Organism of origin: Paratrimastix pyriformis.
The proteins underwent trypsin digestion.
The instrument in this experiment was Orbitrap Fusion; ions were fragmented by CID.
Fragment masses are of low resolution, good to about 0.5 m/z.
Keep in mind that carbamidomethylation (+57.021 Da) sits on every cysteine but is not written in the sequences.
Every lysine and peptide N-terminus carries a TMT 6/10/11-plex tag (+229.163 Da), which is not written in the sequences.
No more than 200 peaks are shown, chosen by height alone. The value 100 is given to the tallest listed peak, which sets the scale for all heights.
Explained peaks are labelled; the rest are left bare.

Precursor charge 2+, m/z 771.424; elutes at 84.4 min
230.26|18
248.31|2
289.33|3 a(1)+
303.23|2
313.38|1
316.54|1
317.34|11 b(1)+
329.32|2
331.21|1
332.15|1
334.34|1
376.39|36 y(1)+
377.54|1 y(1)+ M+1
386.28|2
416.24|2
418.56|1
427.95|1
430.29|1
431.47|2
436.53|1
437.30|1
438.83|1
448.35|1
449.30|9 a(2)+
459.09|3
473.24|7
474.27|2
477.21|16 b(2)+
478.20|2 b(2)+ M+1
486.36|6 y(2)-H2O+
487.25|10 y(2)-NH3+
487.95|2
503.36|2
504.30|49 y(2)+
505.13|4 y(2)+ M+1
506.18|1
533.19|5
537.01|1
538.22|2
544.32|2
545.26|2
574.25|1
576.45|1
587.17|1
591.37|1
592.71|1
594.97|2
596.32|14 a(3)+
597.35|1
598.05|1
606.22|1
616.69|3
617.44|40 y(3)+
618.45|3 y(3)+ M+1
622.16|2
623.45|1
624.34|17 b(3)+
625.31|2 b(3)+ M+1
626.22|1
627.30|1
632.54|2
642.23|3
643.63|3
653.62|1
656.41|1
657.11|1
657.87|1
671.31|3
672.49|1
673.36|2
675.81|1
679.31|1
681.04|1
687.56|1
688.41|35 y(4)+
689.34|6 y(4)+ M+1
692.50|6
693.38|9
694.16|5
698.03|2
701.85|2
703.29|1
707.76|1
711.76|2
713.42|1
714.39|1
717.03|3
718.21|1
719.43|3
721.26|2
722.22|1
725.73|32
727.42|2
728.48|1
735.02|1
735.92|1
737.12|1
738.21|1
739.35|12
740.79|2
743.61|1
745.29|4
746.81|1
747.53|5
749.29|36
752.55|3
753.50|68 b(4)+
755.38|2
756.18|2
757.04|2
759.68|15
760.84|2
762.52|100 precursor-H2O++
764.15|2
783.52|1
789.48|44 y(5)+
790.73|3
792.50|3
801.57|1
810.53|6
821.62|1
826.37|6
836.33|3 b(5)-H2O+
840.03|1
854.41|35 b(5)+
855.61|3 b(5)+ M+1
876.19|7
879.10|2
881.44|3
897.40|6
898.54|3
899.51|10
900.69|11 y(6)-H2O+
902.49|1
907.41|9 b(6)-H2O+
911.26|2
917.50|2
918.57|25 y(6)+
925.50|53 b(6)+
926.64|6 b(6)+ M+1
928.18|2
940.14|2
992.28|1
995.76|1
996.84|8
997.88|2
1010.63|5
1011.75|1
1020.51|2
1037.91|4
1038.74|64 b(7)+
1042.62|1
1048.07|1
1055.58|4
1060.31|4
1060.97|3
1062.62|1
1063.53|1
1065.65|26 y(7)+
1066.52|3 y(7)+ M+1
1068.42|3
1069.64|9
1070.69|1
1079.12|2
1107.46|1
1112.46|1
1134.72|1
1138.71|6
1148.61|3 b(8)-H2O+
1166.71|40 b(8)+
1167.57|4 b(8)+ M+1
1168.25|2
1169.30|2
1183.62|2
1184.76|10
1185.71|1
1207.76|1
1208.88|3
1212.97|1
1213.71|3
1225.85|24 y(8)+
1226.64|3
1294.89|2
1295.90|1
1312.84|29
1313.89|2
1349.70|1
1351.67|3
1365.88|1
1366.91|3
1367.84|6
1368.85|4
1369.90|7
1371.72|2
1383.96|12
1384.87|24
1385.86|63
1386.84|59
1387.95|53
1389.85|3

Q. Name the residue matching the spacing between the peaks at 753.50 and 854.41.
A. The observed gap, 100.91, agrees with the residue mass of threonine (T), 101.05.

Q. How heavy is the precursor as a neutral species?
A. 1540.833 Da, i.e. (m/z − 1.00728) × 2.

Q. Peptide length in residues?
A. Length: 9 residues.

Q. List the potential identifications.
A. SCFETAIQK 99%